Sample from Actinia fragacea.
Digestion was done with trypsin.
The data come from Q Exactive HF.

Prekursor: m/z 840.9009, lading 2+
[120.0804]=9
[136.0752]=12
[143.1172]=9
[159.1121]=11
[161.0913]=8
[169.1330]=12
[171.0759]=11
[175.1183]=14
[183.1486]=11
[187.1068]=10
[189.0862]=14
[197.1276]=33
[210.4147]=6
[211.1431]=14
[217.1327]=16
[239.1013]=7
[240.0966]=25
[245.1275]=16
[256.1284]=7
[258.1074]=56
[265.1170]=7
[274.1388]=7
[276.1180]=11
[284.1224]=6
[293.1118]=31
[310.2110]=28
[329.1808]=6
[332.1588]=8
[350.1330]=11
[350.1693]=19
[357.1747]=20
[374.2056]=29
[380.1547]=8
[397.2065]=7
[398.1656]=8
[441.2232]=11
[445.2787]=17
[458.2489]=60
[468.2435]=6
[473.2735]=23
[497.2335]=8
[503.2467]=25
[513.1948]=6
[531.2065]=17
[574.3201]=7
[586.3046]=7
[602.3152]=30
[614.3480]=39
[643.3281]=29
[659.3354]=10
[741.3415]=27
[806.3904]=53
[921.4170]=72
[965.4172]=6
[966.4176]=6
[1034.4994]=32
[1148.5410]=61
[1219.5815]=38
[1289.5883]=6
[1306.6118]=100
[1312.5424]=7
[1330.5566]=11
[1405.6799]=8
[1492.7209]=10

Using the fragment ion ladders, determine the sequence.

The precursor ion (m/z 840.9009, charge 2+) has a neutral mass of 1679.787 Da.

y series from the C-terminal end, starting value H2O + H+ (19.018):
y1 175.1183: +156.1005 = R
y3 458.2489: +283.1306 = a gap (could be P + W, in either order)
y4 586.3046: +128.0557 = Q
y5 643.3281: +57.0235 = G
y6 806.3904: +163.0623 = Y
y7 921.4170: +115.0266 = D
y8 1034.4994: +113.0824 = L/I
y9 1148.5410: +114.0416 = N
y10 1219.5815: +71.0405 = A
y11 1306.6118: +87.0303 = S
y12 1405.6799: +99.0681 = V
y13 1492.7209: +87.0410 = S
The whole peptide (MH+) lies 188.07 above the last y ion, matching a gap (could be G + M, or S + T, in either order)

b ions read from the N-terminal end; the starting point is a proton (1.007):
b2 189.0862: +188.0789 = a gap (could be G + M, or S + T, in either order)
b3 276.1180: +87.0318 = S

These steps get as far as <188.0789>SVSANLDYGQ<283.1306>R, leaving the gaps open. Leu and Ile weigh the same, so both are written L.

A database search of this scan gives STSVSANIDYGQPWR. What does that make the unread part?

The gap of 188.0789 is ST, calculated 188.080.
The gap of 283.1306 is PW, calculated 283.132.
Calculated mass 1679.790 Da; observed 1679.787 Da.

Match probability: 99%
Identified fragments: y1 +R at 175.1183, y3 +PW at 458.2489, y4 +Q at 586.3046, y5 +G at 643.3281, y6 +Y at 806.3904, y7 +D at 921.4170, y8 +I at 1034.4994, y9 +N at 1148.5410, y10 +A at 1219.5815, y11 +S at 1306.6118, y12 +V at 1405.6799, y13 +S at 1492.7209, b2 +ST at 189.0862, b3 +S at 276.1180, y3-NH3 at 441.2232, y11-NH3 at 1289.5883, b2-H2O at 171.0759, b3-H2O at 258.1074, b4-H2O at 357.1747, a2 at 161.0913, internal SV-CO at 159.1121, internal SV at 187.1068, internal SVS-H2O at 256.1284, internal SVS at 274.1388, imm. Y at 136.0752